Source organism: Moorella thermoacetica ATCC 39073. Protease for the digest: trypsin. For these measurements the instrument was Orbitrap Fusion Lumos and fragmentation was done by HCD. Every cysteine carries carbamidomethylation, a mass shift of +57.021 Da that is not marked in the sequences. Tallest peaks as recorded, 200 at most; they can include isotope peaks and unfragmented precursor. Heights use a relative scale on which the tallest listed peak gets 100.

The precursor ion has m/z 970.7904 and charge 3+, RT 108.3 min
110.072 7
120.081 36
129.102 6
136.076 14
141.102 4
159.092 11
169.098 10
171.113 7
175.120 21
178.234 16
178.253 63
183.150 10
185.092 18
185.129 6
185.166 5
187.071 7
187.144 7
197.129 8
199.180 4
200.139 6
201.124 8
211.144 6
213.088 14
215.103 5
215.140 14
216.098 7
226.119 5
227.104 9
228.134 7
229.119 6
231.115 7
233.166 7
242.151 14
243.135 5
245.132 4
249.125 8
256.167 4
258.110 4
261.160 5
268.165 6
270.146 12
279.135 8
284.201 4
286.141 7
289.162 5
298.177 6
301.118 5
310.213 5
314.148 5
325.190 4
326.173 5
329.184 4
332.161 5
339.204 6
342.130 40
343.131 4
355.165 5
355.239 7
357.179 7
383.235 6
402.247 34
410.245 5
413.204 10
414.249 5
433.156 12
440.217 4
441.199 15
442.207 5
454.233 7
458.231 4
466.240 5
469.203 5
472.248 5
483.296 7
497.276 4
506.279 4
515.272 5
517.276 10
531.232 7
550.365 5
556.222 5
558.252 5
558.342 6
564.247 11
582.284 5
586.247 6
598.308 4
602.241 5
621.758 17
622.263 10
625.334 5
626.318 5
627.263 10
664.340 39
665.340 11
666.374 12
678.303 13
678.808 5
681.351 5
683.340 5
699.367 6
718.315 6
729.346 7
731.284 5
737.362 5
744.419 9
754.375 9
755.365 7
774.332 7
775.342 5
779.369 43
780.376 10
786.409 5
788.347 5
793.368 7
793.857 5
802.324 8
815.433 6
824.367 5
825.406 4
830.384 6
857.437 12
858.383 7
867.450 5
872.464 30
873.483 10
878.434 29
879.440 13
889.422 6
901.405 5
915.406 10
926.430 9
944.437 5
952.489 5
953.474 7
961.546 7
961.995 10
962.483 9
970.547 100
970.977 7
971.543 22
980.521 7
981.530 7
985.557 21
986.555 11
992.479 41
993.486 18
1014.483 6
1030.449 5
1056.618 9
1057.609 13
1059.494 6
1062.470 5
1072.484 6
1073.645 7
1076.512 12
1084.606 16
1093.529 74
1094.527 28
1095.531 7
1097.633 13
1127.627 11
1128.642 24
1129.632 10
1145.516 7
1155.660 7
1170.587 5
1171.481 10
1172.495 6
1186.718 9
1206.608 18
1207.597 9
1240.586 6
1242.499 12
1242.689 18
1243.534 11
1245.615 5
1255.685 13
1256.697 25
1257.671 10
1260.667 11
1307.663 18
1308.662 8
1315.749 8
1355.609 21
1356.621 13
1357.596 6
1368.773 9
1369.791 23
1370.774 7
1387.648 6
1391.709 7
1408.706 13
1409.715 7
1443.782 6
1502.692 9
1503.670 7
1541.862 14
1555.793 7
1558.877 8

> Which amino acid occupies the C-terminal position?
Residue: arginine (R).

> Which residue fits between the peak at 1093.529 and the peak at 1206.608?
The residue matching the gap of 113.079 is leucine or isoleucine (L/I), residue mass 113.084.

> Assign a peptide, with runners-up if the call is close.
DPEVDAFMHEALFTTLTNVDFDLNR
Posterior probability: 0.99
Alternatives: n/a

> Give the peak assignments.
y9 1093.53 | y6 779.37 | y8 992.48 | b3 342.13 | y5 664.34 | imm. F 120.08 | y3 402.25 | y7 878.43 | y9 M+1 1094.53 | b12 1355.61 | y1 175.12 | y8 M+1 993.49 | y11 1307.66 | y10 1206.61 | a2 185.09 | b11^2 621.76 | b4 441.20 | b2 213.09 | int. TL 215.14 | b12 M+1 1356.62 | b12^2 678.30 | y12 1408.71 | y7 M+1 879.44 | y9-17 1076.51 | b11 1242.50 | y5 M+1 665.34 | a4 413.20 | y4 517.28 | b6 627.26 | y6 M+1 780.38 | b10 1171.48 | b11^2 M+1 622.26 | int. PE 227.10 | int. EV-28 201.12 | y11 M+1 1308.66 | int. FT 249.13 | int. TL-18 197.13 | int. VDA 286.14 | y9 M+2 1095.53 | y12 M+1 1409.72 | imm. H 110.07 | int. TL-28 187.14 | int. DA 187.07 | int. TN 216.10 | b7 774.33 | y13 1555.79 | int. LN 228.13 | int. FT-18 231.12 | int. LF-28 233.17 | int. EV 229.12 | b10^2 586.25 | int. AL 185.13 | int. LN-28 200.14 | b10 M+1 1172.50 | y2 289.16 | b7 M+1 775.34 | b12^2 M+1 678.81 | int. PEV 326.17 | int. VD 215.10 | b5 556.22 | int. LF 261.16 | int. LTN 329.18 | b3 M+1 343.13